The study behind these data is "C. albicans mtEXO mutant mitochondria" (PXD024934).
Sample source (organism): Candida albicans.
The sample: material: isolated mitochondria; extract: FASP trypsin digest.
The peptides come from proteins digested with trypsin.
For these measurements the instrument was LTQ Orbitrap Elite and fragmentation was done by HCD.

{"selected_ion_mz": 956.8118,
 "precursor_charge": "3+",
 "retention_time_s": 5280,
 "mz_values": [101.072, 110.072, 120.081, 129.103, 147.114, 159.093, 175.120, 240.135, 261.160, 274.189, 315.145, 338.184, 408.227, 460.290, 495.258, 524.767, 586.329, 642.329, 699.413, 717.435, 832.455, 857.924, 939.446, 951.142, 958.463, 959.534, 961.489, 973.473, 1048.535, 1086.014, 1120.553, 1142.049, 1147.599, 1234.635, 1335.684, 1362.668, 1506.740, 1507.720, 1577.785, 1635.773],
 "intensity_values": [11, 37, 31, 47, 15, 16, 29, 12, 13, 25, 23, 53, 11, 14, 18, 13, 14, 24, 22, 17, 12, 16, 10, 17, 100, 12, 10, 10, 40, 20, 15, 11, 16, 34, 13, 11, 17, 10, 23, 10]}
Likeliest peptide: KEGGTIIGGC(cam)FLEGNTSVSEDKELTAR
Assignment confidence: confident
Modified residues: carbamidomethylation on C10; Molecular formula: C120H198N34O45S; Monoisotopic mass: 2867.3971 Da; Matched intensity: 45%; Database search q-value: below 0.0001; From protein: Dao1p (DAO1, A0A1D8PD33); Protein's organism: Candida albicans; Observed mass: 2867.414 Da; Stretches of unproven order: K1-I6, G8-C10, G14-N15, K22-E23, L24-A26
Labelled peaks: 175.120 y1, 460.290 y4, 717.435 y6, 832.455 y7, 961.489 y8, 1048.535 y9, 524.767 y9²⁺, 1147.599 y10, 1234.635 y11, 1335.684 y12, 1506.740 y14, 1635.773 y15, 1142.049 y21²⁺, 586.329 b6, 699.413 b7, 973.473 b10, 1120.553 b11, 1362.668 b13, 240.135 b2-H2O, 951.142 precursor-NH3³⁺, 261.160 int. FL, 120.081 imm. F